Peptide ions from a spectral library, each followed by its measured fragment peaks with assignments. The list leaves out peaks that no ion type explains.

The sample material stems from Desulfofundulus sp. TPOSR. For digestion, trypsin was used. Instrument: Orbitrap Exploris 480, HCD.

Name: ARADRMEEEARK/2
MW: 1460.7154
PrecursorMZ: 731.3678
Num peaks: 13
374.252 54 y3
414.211 83 b4
503.301 21 y4
632.338 24 y5
649.307 60 b11-18^2
658.313 255 b11^2
701.352 47 b6
722.363 962 p-18^2
722.860 999 p-17^2
830.398 18 b7
959.443 24 b8
1048.525 59 y8
1088.480 38 b9
Confidence in the match: very strong, 99%